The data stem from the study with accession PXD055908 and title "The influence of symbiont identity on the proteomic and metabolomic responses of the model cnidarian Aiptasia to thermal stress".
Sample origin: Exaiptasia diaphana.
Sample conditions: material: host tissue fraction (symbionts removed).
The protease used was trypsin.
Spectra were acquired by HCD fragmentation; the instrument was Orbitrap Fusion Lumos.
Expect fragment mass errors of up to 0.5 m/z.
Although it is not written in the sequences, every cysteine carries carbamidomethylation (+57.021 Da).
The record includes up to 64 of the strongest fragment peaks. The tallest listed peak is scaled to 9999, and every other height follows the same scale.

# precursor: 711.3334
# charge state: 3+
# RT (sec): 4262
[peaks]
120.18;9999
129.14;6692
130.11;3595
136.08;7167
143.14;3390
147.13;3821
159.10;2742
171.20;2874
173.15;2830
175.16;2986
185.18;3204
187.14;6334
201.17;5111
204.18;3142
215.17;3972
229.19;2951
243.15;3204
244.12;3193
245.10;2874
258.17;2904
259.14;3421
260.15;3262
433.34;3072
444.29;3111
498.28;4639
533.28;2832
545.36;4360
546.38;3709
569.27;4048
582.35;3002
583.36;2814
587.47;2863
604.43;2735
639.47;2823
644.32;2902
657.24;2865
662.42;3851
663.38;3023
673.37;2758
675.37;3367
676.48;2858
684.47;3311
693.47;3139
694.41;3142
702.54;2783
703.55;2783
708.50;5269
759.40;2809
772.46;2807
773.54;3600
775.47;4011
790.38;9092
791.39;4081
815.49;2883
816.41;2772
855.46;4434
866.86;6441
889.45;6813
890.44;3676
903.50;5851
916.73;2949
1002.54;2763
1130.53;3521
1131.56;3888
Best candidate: VAETGEDGLEELVDELNDGK (confidence 99%)
Peak annotations: {"y1": 147.13, "y2": 204.18, "y4": 433.34, "y6": 675.37, "y7": 790.38, "y8": 889.45, "y9": 1002.54, "y10": 1131.56, "y14 2+": 773.54, "y16 2+": 866.86, "y17 2+": 916.73, "b2": 171.20, "b8": 759.40, "b11": 1130.53, "y1-H2O": 129.14, "y6-H2O": 657.24, "b6-H2O": 569.27, "a2": 143.14, "y7 iso1": 791.39, "y8 iso1": 890.44}